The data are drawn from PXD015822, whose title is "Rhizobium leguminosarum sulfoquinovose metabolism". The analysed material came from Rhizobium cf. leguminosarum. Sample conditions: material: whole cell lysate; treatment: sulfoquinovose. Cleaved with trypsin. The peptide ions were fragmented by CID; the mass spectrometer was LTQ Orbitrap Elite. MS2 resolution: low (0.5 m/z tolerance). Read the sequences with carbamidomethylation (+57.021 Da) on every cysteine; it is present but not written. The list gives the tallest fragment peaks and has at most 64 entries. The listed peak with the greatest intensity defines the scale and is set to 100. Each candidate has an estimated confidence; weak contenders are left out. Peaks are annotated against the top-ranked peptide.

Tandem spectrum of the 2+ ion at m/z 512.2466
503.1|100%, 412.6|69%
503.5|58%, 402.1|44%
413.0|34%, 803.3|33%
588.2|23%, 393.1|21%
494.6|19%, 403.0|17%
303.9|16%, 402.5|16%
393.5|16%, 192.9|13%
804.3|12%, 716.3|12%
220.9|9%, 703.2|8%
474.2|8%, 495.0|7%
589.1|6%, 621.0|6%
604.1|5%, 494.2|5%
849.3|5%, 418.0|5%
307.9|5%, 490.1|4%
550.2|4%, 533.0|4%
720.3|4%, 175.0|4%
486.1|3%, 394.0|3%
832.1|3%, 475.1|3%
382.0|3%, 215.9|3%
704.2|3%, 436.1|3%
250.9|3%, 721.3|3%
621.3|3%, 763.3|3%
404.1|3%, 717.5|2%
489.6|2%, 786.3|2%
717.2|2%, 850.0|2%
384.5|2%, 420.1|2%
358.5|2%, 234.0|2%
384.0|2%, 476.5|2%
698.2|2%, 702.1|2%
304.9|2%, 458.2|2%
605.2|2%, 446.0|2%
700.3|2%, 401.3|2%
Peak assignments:
  175.0 y1
  303.9 y2
  474.2 y4
  588.2 y5
  716.3 y6
  803.3 y7
  402.1 y7++
  220.9 b2
  307.9 b3
  436.1 b4
  550.2 b5
  621.3 b6
  720.3 b7
  849.3 b8
  786.3 y7-NH3
  393.1 y7-H2O++
  418.0 b4-H2O
  533.0 b5-NH3
  604.1 b6-NH3
  703.2 b7-NH3
  192.9 a2
  503.1 precursor-H2O++
  475.1 y4 iso1
  589.1 y5 iso1
  605.2 b6-NH3 iso1
  704.2 b7-NH3 iso1
  717.2 y6 iso1
  804.3 y7 iso1
Match: GYSQNAVER (very high)
PTMs: none | Theoretical neutral mass: 1022.4781 Da | Matched intensity: 54% | Bonds covered: 7 of 8 | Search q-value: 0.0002 | Observed mass: 1022.479 Da | Order not shown by the fragments: G1-Y2